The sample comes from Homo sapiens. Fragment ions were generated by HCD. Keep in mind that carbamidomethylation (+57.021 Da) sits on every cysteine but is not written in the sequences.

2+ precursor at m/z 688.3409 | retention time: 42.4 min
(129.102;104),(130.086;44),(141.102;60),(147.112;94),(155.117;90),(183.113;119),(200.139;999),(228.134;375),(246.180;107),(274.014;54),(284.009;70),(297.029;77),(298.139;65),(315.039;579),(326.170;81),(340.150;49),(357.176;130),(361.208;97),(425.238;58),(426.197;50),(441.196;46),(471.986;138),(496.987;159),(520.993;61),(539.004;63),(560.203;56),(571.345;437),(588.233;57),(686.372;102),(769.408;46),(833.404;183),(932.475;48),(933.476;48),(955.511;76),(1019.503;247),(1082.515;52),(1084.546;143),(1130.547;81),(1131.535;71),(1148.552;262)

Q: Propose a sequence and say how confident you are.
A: NIESVM[+15.9949]DPIDVK [0.99]

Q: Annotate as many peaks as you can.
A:
129.102,y1-H2O
130.086,y1-NH3
147.112,y1
200.139,a2
228.134,b2
246.180,y2
326.170,int(DPI)
340.150,b3-NH3
357.176,b3
361.208,y3
425.238,int(PIDV)
426.197,b4-H2O
441.196,int(DPID)
571.345,y5
686.372,y6
769.408,y7-CH4SO
833.404,y7
932.475,y8
933.476,y8 isotope
955.511,y9-CH4SO
1019.503,y9
1084.546,y10-CH4SO
1130.547,y10-H2O
1148.552,y10

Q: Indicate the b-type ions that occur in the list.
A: b2 and b3.